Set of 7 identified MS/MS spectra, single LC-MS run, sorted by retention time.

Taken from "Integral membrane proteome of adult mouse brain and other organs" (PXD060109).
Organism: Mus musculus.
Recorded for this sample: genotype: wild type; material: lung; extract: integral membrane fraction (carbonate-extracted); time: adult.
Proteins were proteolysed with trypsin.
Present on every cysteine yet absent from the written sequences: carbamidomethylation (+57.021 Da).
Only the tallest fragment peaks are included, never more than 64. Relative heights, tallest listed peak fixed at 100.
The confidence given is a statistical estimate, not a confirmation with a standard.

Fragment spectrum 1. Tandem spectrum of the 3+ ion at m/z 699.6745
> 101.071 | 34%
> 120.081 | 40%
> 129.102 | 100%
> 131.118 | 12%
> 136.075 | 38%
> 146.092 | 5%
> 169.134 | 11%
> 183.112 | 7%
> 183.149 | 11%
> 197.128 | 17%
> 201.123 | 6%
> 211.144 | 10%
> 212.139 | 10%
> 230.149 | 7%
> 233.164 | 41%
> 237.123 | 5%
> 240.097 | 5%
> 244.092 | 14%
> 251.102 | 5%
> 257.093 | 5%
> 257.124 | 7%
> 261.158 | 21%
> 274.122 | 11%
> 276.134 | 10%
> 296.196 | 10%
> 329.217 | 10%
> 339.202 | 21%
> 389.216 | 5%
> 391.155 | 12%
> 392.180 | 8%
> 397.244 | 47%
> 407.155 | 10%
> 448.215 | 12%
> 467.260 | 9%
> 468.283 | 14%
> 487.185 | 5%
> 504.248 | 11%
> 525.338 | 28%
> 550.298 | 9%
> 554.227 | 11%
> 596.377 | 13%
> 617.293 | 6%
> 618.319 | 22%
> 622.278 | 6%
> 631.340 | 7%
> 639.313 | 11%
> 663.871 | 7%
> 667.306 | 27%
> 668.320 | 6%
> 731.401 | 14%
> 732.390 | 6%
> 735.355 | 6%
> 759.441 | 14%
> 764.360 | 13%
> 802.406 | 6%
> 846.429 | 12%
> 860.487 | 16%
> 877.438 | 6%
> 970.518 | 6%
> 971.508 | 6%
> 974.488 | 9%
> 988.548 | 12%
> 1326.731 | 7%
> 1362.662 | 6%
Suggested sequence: LCAFKDPYQQDLGIGESR
Probability correct: 0.90
Modified residues: only the fixed ones
Elemental formula: C91H141N25O30S
Protein match: Bone morphogenetic protein receptor type-2 (Bmpr2, O35607)
Precursor neutral mass: 2096.002 Da
Residues the ladder does not order: L1-C2, A3-D6, P7-Q9, G13-I14, G15-R18
Assigned peaks:
imm F: 120.081
imm Y: 136.075
imm Q: 101.071
y6: 618.319
y7: 731.401
y8: 846.429
y4: 448.215
b2: 274.122
y9: 974.488
b10-H2O²⁺: 617.293
b6: 735.355
y12: 1362.662

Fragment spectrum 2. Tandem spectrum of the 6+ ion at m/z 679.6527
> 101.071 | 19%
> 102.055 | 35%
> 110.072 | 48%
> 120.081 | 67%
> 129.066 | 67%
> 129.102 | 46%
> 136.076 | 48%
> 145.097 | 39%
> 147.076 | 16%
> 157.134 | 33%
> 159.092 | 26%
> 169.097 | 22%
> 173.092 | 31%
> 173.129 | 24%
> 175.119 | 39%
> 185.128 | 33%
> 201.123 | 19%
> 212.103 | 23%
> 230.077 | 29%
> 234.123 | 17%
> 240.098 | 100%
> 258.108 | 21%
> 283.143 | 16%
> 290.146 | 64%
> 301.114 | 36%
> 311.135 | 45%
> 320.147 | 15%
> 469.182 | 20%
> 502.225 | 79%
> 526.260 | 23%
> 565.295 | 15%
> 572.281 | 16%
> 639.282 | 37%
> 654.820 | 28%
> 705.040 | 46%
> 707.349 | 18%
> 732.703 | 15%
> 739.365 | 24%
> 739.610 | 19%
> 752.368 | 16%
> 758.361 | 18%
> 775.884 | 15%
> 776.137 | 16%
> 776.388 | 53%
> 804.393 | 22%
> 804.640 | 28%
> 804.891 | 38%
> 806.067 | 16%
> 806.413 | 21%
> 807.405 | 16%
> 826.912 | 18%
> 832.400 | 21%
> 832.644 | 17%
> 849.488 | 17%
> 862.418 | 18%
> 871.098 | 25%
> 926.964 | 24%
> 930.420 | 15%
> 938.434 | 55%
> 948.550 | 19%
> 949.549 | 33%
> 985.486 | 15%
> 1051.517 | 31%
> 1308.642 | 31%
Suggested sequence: EQAGGDATENFEDVGHSTDARELSKTYIIGELHPDDR
Probability correct: 0.90
Modified residues: none
Elemental formula: C171H262N50O66
Protein match: Cytochrome b5 (Cyb5a, P56395)
Precursor neutral mass: 4071.873 Da
Residues the ladder does not order: E1-Q2, A3-H16, S17-D19, A20-I28, G30-E31, P34-D35
Assigned peaks:
b2-H2O: 240.098
y4: 502.225
imm F: 120.081
int(AG): 129.066
y2: 290.146
y8: 938.434
imm H: 110.072
imm Y: 136.076
y18³⁺: 705.040
b3-H2O: 311.135
int(AT-CO): 145.097
y1: 175.119
y5: 639.282
int(AGGD): 301.114
a1: 102.055
int(AT): 173.092
y9: 1051.517
int(GGD): 230.077
int(LS-CO): 173.129
y9²⁺: 526.260
b2: 258.108
int(LS): 201.123
imm Q: 101.071
y6: 752.368
y21³⁺: 806.067
y5²⁺: 320.147

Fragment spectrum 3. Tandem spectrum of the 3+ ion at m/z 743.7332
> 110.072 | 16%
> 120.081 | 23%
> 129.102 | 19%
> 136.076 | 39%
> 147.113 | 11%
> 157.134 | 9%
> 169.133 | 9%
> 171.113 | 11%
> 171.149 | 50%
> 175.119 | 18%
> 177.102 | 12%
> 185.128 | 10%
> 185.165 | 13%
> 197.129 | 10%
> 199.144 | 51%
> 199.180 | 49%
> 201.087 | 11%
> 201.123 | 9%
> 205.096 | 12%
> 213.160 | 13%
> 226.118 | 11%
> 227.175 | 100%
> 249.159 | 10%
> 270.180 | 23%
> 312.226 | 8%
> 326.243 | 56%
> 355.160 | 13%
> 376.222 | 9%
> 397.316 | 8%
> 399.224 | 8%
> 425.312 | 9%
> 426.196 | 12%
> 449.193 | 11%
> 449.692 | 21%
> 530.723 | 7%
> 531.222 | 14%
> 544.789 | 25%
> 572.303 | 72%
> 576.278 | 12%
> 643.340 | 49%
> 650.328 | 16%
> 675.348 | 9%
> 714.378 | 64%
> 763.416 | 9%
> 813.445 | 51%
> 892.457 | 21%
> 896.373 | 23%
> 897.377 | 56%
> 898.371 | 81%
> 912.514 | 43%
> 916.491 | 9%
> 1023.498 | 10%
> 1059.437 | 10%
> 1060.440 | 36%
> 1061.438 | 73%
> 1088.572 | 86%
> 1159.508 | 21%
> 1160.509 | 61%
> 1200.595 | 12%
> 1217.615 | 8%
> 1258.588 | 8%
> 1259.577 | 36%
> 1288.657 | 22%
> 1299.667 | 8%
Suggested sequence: GFGQSVVQLGGTSVVVAAPQEAK
Probability correct: 0.90
Modified residues: none
Elemental formula: C98H161N27O32
Precursor neutral mass: 2228.178 Da
Residues the ladder does not order: G1-F2, G3-V6, Q8-L9, G10-V14, P19-A22
Assigned peaks:
y5: 572.303
y7: 714.378
y8: 813.445
y6: 643.340
y9: 912.514
int(VVA): 270.180
imm F: 120.081
y1-H2O: 129.102
int(PQE): 355.160
b6: 576.278
a2: 177.102
b2: 205.096
int(APQE): 426.196
b13-H2O: 1200.595
y1: 147.113
y2-NH3: 201.123
b7: 675.348
b9: 916.491
b14-H2O: 1299.667

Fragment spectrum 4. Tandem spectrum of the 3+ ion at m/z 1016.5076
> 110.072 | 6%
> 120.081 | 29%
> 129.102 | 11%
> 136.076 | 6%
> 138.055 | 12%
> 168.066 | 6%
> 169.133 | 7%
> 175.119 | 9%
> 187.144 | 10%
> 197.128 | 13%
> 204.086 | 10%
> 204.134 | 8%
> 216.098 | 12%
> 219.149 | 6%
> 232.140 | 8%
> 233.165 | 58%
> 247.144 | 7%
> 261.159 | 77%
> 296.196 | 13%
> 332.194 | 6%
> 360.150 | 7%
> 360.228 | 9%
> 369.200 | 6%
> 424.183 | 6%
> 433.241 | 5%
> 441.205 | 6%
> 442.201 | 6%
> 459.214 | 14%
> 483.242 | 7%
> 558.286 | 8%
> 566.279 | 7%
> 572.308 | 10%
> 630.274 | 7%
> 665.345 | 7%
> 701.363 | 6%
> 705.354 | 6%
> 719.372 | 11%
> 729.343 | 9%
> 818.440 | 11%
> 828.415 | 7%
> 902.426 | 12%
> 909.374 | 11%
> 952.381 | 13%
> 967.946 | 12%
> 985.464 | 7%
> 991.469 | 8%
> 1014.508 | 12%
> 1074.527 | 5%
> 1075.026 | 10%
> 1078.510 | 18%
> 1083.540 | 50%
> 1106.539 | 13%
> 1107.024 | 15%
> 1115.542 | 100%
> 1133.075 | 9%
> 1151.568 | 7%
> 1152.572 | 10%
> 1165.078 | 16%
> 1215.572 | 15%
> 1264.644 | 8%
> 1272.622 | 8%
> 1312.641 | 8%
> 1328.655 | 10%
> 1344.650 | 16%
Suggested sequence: IFVGSSQVPVVFENTDLHSYVVM[+15.9949]NHGR
Probability correct: 0.99
Modified residues: oxidation on M23
Elemental formula: C136H207N37O41S
Protein match: Nidogen-1 (Nid1, P10493)
Precursor neutral mass: 3046.501 Da
Residues the ladder does not order: I1-F2, G4-S5, S6-Q7, P9-V11, F12-D16
Assigned peaks:
y19²⁺: 1115.542
b2: 261.159
a2: 233.165
y19-CH4SO²⁺: 1083.540
imm F: 120.081
y9: 1078.510
y20²⁺: 1165.078
y24²⁺: 1344.650
y19-NH3²⁺: 1107.024
y10: 1215.572
int(VP): 197.128
int(VPV): 296.196
y19-H2O²⁺: 1106.539
int(SQ): 216.098
y9-CH4SO: 1014.508
y16²⁺: 967.946
b7: 719.372
b8: 818.440
y11: 1328.655
int(PVVFE): 572.308
b3: 360.228
y20-CH4SO²⁺: 1133.075
y1: 175.119
y6: 729.343
y24-CH4SO²⁺: 1312.641
y8: 991.469
y22²⁺: 1272.622
y2: 232.140
b21-NH3²⁺: 1151.568
y5: 630.274
int(FV): 247.144
y5-CH4SO: 566.279
y4: 483.242
int(VP-CO): 169.133
y7: 828.415
y6-CH4SO: 665.345
int(GSSQ): 360.150
int(FV-CO): 219.149
imm Y: 136.076
imm H: 110.072
y3: 369.200
b7-H2O: 701.363

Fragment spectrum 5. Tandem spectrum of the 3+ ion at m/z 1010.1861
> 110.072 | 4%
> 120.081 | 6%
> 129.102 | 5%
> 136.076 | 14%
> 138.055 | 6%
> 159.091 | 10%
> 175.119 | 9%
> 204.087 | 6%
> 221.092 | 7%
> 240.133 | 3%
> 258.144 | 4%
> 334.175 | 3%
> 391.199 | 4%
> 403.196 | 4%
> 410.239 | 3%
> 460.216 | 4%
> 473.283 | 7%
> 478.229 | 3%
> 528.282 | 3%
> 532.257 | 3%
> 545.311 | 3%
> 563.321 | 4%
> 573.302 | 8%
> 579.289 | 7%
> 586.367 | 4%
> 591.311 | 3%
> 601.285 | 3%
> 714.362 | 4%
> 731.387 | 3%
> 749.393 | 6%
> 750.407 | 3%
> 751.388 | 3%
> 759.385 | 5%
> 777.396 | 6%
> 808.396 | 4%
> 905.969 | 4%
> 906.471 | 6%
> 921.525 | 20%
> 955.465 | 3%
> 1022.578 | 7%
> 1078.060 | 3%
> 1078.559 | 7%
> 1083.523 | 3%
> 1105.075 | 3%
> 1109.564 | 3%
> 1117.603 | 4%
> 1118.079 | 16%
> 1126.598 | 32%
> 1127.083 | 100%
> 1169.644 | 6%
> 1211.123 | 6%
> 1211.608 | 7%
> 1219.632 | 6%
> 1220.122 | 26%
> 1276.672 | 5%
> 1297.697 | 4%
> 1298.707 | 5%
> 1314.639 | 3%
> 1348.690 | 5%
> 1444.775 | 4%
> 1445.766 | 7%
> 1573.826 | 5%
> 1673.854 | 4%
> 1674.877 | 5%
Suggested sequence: YGLGSLWPGSSLHTQFQFTPTHLGLQR
Probability correct: 0.99
Modified residues: none
Elemental formula: C140H206N38O38
Protein match: Protein 4.2 (Epb42, P49222)
Precursor neutral mass: 3027.536 Da
Residues the ladder does not order: Y1-G2, G9-L12, T14-Q15, P20-H22, G24-Q26
Assigned peaks:
y20²⁺: 1126.598
y8: 921.525
y20-NH3²⁺: 1118.079
imm Y: 136.076
imm W: 159.091
y1: 175.119
b6-H2O: 573.302
y9: 1022.578
y4: 473.283
y19²⁺ M+1: 1078.559
int(PGSSLH): 579.289
b2: 221.092
y21²⁺: 1219.632
y10: 1169.644
imm F: 120.081
a7: 749.393
y15²⁺ M+1: 906.471
y21-NH3²⁺: 1211.123
b7: 777.396
y11 M+1: 1298.707
b7-H2O: 759.385
b5-H2O: 460.216
imm H: 110.072
a6: 563.321
y5: 586.367
y12: 1444.775
y15²⁺: 905.969
int(LGS): 258.144
y14: 1673.854
y12-NH3²⁺: 714.362
y11: 1297.697
b4: 391.199
int(LGS-H2O): 240.133
y19²⁺: 1078.060
b3: 334.175
b5: 478.229
b6: 591.311

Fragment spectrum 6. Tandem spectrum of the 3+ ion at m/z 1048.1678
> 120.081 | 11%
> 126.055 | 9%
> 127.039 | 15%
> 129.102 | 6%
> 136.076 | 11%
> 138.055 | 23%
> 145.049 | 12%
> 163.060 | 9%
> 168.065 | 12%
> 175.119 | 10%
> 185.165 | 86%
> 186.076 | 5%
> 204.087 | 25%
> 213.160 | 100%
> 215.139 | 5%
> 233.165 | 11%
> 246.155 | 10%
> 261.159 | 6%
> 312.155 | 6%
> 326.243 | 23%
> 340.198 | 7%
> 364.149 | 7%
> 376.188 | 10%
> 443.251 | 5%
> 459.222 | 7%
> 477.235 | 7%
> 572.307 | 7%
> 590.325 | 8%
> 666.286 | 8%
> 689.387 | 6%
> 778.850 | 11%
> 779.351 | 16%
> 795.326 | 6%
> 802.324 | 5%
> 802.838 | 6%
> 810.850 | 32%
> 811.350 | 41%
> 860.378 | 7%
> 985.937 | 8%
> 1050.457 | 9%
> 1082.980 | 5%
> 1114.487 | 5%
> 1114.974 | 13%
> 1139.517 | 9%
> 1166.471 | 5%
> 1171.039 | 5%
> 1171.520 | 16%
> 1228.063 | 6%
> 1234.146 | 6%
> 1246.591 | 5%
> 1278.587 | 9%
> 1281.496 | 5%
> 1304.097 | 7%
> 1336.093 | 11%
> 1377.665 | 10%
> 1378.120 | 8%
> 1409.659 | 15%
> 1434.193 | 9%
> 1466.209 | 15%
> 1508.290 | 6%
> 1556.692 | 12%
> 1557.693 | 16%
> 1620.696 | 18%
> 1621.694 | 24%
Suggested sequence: IVLFDTLLEEYSVPNKDNQEESGM[+15.9949]EAR
Probability correct: 0.99
Modified residues: oxidation on M24
Elemental formula: C135H212N34O50S
Protein match: CAAX prenyl protease 1 homolog (Zmpste24, Q80W54)
Precursor neutral mass: 3141.482 Da
Residues the ladder does not order: I1-V2, F4-T6, L7-S12, P14-K16, N18-E20, S22-E25
Assigned peaks:
b2: 213.160
a2: 185.165
y14²⁺ M+1: 811.350
y14²⁺: 810.850
y14 M+1: 1621.694
b3: 326.243
y14: 1620.696
y14-CH4SO²⁺ M+1: 779.351
y14-CH4SO M+1: 1557.693
y14-CH4SO: 1556.692
imm F: 120.081
imm Y: 136.076
y14-CH4SO²⁺: 778.850
int(LF-CO): 233.165
int(LFD): 376.188
y1: 175.119
y2: 246.155
y6: 666.286
int(LFDT): 477.235
int(PNK): 340.198
int(FDT): 364.149
y15²⁺: 860.378
b6: 689.387
int(LF): 261.159
y7: 795.326
int(DTLL): 443.251
y10: 1166.471
int(TL): 215.139
y11: 1281.496

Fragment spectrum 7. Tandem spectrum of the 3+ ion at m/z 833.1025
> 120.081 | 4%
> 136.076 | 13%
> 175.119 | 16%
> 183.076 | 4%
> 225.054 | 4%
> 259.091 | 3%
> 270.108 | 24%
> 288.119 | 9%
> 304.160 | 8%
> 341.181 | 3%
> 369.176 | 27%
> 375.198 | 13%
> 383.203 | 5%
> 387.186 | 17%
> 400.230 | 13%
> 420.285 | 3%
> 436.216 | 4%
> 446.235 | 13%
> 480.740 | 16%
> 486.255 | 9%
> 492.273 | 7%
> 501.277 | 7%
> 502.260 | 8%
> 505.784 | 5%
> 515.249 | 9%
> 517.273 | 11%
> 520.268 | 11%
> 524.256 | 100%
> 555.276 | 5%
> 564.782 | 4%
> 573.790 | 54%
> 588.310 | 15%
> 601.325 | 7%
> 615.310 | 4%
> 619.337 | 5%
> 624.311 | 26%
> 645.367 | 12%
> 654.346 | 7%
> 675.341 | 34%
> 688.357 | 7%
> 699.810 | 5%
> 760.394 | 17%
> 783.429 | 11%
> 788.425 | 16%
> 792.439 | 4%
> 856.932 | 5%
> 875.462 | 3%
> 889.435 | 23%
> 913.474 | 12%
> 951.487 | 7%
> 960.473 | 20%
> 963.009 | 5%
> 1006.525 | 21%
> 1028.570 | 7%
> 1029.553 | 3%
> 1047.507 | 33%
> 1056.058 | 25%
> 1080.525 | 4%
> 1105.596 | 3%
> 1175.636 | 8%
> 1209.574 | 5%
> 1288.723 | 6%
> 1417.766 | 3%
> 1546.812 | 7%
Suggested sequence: [+42.0106]-SASVVSVISRFLEEYLSSTPQR
Probability correct: 0.99
Modified residues: acetylation on the N-terminus
Elemental formula: C110H177N29O37
Protein match: Dolichyl-diphosphooligosaccharide--protein glycosyltransferase subunit DAD1 (Dad1, P61804)
Precursor neutral mass: 2496.286 Da
Residues the ladder does not order: S1-S3, S9-R10, P20-Q21
Assigned peaks:
y6: 675.341
b4-H2O: 369.176
y18²⁺: 1056.058
b3-H2O: 270.108
y17²⁺: 1006.525
b4: 387.186
y1: 175.119
y7: 788.425
y5: 588.310
imm Y: 136.076
y3: 400.230
y15²⁺: 913.474
b3: 288.119
b5: 486.255
b11: 1175.636
y8: 951.487
b10: 1028.570
b14: 1546.812
y4: 501.277
b7-H2O: 654.346
b12: 1288.723
y16²⁺: 963.009
b6-H2O: 555.276
b10-H2O²⁺: 505.784
y10: 1209.574
y3-NH3: 383.203
y14²⁺: 856.932
b2-H2O: 183.076
y9: 1080.525
imm F: 120.081
y19²⁺: 1105.596
b13: 1417.766
int(EE): 259.091